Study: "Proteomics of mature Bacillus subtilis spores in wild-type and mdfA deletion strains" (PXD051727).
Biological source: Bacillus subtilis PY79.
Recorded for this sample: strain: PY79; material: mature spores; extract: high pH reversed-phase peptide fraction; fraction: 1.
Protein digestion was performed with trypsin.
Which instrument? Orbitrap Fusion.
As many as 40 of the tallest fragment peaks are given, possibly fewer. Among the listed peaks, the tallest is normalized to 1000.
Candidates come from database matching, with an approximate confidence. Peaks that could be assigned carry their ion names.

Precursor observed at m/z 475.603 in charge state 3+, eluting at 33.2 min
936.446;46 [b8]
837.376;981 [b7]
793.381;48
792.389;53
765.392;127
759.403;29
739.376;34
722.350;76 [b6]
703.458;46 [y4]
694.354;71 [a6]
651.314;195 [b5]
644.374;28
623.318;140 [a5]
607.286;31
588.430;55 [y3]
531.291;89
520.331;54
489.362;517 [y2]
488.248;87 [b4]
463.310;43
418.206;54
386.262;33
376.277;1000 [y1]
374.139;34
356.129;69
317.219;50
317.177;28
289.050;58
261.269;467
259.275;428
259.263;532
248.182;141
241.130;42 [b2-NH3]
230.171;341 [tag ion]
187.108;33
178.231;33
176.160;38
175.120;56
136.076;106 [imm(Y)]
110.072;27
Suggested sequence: TRETYADVIK[TMT6plex]
Confidence in the match: 99%
Competing matches: nothing close
Mods: a TMT 6/10/11-plex tag on K10
Cleavages seen: 6 of 9
Source protein: Phosphoglycerate kinase (pgk, P40924)
Location: 299-308
Protein's organism: Bacillus subtilis
Measured neutral mass: 1423.787 Da
Residues the ladder does not order: T1-T4